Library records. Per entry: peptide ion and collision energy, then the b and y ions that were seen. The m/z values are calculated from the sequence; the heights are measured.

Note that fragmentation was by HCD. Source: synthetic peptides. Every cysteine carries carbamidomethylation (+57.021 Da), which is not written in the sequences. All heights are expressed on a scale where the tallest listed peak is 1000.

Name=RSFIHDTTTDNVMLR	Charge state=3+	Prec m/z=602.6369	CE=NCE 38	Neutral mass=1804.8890
175.119: 330 [y(1)];
210.125: 10 [y(3)^2+];
244.140: 20 [b(2)];
288.203: 60 [y(2)];
321.180: 300 [b(5)^2+];
378.693: 520 [b(6)^2+];
391.209: 240 [b(3)];
419.243: 130 [y(3)];
429.217: 150 [b(7)^2+];
479.741: 20 [b(8)^2+];
504.293: 1000 [b(4)];
518.312: 90 [y(4)];
587.778: 70 [b(10)^2+];
632.355: 390 [y(5)];
641.352: 160 [b(5)];
644.799: 140 [b(11)^2+];
747.382: 210 [y(6)];
756.379: 100 [b(6)];
848.429: 250 [y(7)];
949.477: 200 [y(8)];
1050.525: 170 [y(9)];
1165.552: 90 [y(10)]

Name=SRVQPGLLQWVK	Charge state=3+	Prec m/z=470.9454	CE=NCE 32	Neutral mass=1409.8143
147.113: 190 [y(1)];
172.108: 20 [b(3)^2+];
236.137: 80 [b(4)^2+];
244.140: 120 [b(2)];
246.181: 90 [y(2)];
284.664: 50 [b(5)^2+];
313.174: 220 [b(6)^2+];
337.205: 20 [y(5)^2+];
343.209: 140 [b(3)];
369.716: 80 [b(7)^2+];
432.261: 280 [y(3)];
470.784: 80 [y(8)^2+];
471.267: 1000 [b(4)];
560.319: 250 [y(4)];
625.342: 670 [b(6)];
673.403: 460 [y(5)];
738.426: 300 [b(7)];
786.487: 190 [y(6)];
843.509: 140 [y(7)];
851.510: 30 [b(8)];
940.561: 100 [y(8)];
979.568: 50 [b(9)]

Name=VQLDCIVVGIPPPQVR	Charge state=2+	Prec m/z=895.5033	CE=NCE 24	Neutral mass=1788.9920
228.134: 40 [b(2)];
341.218: 10 [b(3)];
456.245: 10 [b(4)];
499.299: 10 [y(4)];
596.352: 50 [y(5)];
616.276: 20 [b(5)];
693.404: 1000 [y(6)];
729.360: 70 [b(6)];
806.488: 60 [y(7)];
828.428: 80 [b(7)];
863.510: 280 [y(8)];
927.497: 60 [b(8)];
962.578: 140 [y(9)];
984.518: 100 [b(9)];
1061.647: 120 [y(10)];
1097.602: 150 [b(10)];
1174.731: 20 [y(11)];
1334.761: 20 [y(12)];
1449.788: 30 [y(13)];
1562.872: 20 [y(14)]

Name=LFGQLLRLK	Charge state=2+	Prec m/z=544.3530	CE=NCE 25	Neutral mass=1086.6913
261.160: 333 [b(2)];
414.277: 500 [y(7)^2+];
487.811: 667 [y(8)^2+];
529.382: 167 [y(4)];
642.466: 167 [y(5)];
827.546: 1000 [y(7)]

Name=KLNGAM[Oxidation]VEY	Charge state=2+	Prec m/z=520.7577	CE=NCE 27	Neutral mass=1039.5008
182.081: 1000 [y(1)];
242.186: 30 [b(2)];
311.124: 110 [y(2)];
316.165: 380 [b(6)^2+];
356.229: 40 [b(3)];
365.699: 60 [b(7)^2+];
430.221: 120 [b(8)^2+];
484.288: 140 [b(5)];
631.323: 540 [b(6)];
730.392: 760 [b(7)];
859.434: 670 [b(8)]

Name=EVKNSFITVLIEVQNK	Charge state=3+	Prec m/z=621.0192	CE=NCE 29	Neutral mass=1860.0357
147.113: 140 [y(1)];
229.118: 80 [b(2)];
261.156: 230 [y(2)];
365.708: 40 [y(6)^2+];
389.214: 150 [y(3)];
409.724: 40 [b(7)^2+];
422.250: 30 [y(7)^2+];
460.248: 50 [b(8)^2+];
471.256: 30 [b(4)];
488.283: 350 [y(4)];
509.782: 100 [b(9)^2+];
558.288: 50 [b(5)];
617.325: 750 [y(5)];
705.357: 190 [b(6)];
730.409: 1000 [y(6)];
818.441: 90 [b(7)];
843.493: 680 [y(7)];
919.488: 180 [b(8)];
942.562: 170 [y(8)];
1018.557: 170 [b(9)];
1043.609: 220 [y(9)];
1131.641: 40 [b(10)]

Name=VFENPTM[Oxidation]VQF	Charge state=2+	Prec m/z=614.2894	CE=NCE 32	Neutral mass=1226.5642
166.086: 1000 [y(1)];
247.144: 480 [b(2)];
294.145: 200 [y(2)];
376.187: 180 [b(3)];
490.230: 180 [b(4)];
688.330: 120 [b(6)];
738.349: 100 [y(6)];
835.365: 450 [b(7)];
934.434: 170 [b(8)]

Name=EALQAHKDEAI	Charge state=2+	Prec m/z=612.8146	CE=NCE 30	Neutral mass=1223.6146
132.102: 958 [y(1)];
201.087: 417 [b(2)];
314.171: 69 [b(3)];
332.182: 83 [y(3)];
442.230: 111 [b(4)];
447.227: 194 [b(8)^2+];
511.749: 69 [b(9)^2+];
513.267: 83 [b(5)];
650.326: 319 [b(6)];
712.362: 69 [y(6)];
778.421: 167 [b(7)];
783.400: 97 [y(7)];
893.448: 847 [b(8)];
1022.490: 56 [b(9)];
1093.527: 1000 [b(10)]

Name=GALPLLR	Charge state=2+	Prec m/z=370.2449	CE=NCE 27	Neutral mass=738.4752
129.066: 40 [b(2)];
175.119: 60 [y(1)];
242.150: 40 [b(3)];
249.674: 410 [y(4)^2+];
288.203: 50 [y(2)];
306.216: 30 [y(5)^2+];
401.287: 100 [y(3)];
498.340: 1000 [y(4)];
611.424: 70 [y(5)]

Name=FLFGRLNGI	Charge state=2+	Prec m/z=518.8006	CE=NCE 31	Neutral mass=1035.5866
132.102: 20 [y(1)];
189.123: 30 [y(2)];
261.160: 210 [b(2)];
388.724: 30 [y(7)^2+];
445.266: 10 [y(8)^2+];
572.352: 10 [y(5)];
629.373: 190 [y(6)];
776.441: 1000 [y(7)];
848.478: 20 [b(7)];
889.525: 100 [y(8)];
905.499: 20 [b(8)]

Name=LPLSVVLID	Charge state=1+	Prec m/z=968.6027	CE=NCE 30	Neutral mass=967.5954
211.144: 230 [b(2)];
247.129: 50 [y(2)];
324.228: 170 [b(3)];
411.260: 200 [b(4)];
510.329: 410 [b(5)];
609.397: 1000 [b(6)];
722.481: 400 [b(7)];
835.565: 50 [b(8)]